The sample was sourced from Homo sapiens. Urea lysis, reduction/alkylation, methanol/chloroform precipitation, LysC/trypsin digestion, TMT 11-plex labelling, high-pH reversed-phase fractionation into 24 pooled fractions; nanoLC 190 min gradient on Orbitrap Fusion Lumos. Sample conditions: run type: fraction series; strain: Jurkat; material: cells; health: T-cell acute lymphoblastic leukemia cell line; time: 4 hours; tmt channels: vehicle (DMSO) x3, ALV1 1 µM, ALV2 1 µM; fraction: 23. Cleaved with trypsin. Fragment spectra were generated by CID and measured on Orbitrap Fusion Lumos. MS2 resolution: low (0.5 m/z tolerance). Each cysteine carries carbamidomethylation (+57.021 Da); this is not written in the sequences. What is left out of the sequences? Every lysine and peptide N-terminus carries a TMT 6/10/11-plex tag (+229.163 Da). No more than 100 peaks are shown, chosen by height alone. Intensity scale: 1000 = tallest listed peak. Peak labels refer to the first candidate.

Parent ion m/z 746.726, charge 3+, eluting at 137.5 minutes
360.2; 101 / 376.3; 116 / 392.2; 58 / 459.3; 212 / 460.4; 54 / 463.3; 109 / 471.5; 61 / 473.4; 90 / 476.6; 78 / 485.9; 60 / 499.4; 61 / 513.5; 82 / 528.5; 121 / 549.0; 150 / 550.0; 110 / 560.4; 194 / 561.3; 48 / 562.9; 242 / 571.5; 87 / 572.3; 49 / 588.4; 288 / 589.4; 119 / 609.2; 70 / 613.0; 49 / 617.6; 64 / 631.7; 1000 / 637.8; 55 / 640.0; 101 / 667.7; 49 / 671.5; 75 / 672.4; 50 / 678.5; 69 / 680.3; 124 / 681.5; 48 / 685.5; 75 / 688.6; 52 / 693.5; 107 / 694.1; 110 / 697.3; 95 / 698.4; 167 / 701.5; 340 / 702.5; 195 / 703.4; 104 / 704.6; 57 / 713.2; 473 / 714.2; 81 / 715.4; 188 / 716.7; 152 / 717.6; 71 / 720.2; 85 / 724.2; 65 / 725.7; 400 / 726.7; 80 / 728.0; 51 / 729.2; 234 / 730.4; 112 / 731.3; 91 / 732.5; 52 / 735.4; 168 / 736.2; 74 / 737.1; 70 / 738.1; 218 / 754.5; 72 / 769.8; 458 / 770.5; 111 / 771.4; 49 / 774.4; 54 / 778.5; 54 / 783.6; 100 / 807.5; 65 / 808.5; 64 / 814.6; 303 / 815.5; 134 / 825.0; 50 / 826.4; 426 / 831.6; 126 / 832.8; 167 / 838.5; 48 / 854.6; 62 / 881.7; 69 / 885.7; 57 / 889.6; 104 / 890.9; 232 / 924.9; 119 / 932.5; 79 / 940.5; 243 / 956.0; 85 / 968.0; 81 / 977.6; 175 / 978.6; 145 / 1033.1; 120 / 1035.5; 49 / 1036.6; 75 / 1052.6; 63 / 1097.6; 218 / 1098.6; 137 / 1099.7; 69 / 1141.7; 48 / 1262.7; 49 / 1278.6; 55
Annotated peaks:
360.2,y(3)
459.3,y(4)
588.4,y(5)
701.5,y(6)
814.6,y(7)
977.6,y(8)
807.5,y(13)^2+
528.5,b(3)
754.5,b(5)
631.7,b(9)^2+
713.2,b(10)^2+
769.8,b(11)^2+
826.4,b(12)^2+
460.4,y(4) iso1
589.4,y(5) iso1
702.5,y(6) iso1
815.5,y(7) iso1
First choice: ALNPESEQYYIIEVNAR (90%)
PTMs: only the fixed ones | Molecular formula: C97[13C]4H157N24[15N]O32 | Calculated monoisotopic mass: 2237.1531 Da | Protein match: Multifunctional protein CAD (CAD, P27708) | Protein positions: 670-686 | Organism: Homo sapiens | Cleavage: one end was not made by the enzyme | Stretches of unproven order: A1-N3, S6-Y9, N15-R17